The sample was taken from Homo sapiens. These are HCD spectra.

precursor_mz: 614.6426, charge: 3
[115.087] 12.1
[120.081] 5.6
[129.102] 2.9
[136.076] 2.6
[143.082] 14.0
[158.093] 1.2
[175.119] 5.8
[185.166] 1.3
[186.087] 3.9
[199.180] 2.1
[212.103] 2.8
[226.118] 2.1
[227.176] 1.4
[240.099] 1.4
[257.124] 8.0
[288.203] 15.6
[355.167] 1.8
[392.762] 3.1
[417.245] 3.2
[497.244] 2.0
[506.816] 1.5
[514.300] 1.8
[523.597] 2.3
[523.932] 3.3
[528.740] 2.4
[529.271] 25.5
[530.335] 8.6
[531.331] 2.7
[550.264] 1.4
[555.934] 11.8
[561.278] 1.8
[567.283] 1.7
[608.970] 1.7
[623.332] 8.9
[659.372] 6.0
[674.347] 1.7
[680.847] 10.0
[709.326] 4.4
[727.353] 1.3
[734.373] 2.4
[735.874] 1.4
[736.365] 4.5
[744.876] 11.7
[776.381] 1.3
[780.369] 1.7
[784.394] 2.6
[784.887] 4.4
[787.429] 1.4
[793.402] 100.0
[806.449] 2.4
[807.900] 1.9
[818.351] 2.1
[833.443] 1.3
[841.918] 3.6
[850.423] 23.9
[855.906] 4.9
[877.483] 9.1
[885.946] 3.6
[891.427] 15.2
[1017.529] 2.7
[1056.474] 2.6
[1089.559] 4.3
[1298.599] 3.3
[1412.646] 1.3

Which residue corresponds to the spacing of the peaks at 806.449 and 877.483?
Delta = 71.034; match: alanine (A) (residue mass 71.037).

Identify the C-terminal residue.
R, arginine.

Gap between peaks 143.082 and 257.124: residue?
The distance between the peaks is 114.042, which fits the residue mass of asparagine (N), 114.043.

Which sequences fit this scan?
1) AANPQDRPDAFELELR	0.99

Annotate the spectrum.
| m/z | ion |
|---|---|
| 115.087 | a2 |
| 120.081 | immonium F |
| 143.082 | b2 |
| 158.093 | y1-NH3 |
| 175.119 | y1 |
| 186.087 | int AN |
| 212.103 | int NP |
| 226.118 | int PQ |
| 240.099 | b3-NH3 |
| 257.124 | b3 |
| 288.203 | y2 |
| 417.245 | y3 |
| 497.244 | int PQDR |
| 529.271 | y13+++ |
| 530.335 | y4 |
| 567.283 | y14+++ |
| 608.970 | prec-NH3+++ |
| 623.332 | y10++ |
| 659.372 | y5 |
| 680.847 | y11++ |
| 709.326 | int PQDRPD |
| 735.874 | y12-H2O++ |
| 736.365 | y12-NH3++ |
| 744.876 | y12++ |
| 784.394 | y13-H2O++ |
| 784.887 | y13-NH3++ |
| 793.402 | y13++ |
| 806.449 | y6 |
| 841.918 | y14-NH3++ |
| 850.423 | b8 |
| 877.483 | y7 |
| 885.946 | y15++ |
| 1089.559 | y9 |